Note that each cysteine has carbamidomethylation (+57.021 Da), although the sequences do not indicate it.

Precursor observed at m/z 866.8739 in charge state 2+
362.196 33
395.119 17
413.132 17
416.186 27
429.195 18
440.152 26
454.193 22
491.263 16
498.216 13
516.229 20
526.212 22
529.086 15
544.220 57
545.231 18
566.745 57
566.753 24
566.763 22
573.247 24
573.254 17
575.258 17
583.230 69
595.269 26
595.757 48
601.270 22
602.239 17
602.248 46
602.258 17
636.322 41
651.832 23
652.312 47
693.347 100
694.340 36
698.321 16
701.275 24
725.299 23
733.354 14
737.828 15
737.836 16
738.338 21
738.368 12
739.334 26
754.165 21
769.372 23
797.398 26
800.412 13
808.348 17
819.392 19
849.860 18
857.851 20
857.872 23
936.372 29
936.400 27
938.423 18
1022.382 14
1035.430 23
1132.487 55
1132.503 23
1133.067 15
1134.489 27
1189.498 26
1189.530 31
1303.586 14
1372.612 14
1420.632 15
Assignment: EEGDLGPVY[+79.9663]GFQWR
How sure: 0.99
Mods: phosphorylation on Y9 | Formula: C76H106N19O26P | Calculated mass: 1731.7294 Da | Mass error: +2.2 ppm | Share of listed intensity explained: 32% | Bond coverage: 7 of 13 | Protein: Thymidylate synthase (TYMS, P04818) | Neutral mass: 1731.733 Da
Labelled peaks: 693.347 y5, 583.230 b6-H2O, 544.220 b5, 636.322 y4, 1189.530 y9, 936.372 y6, 595.269 y9++, 566.753 y8++, 1035.430 y7, 1132.503 y8, 857.872 precursor-H2O++, 526.212 b5-H2O, 516.229 a5, 413.132 b4-H2O, 737.828 y12++, 1022.382 b9-H2O

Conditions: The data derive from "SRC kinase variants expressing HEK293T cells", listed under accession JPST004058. The analysed material came from Homo sapiens. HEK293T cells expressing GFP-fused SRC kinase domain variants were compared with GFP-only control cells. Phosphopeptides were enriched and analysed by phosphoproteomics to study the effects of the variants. Sample details: strain: HEK293T; material: cell lysate; extract: TiO2 phosphopeptide enrichment. Digest: trypsin.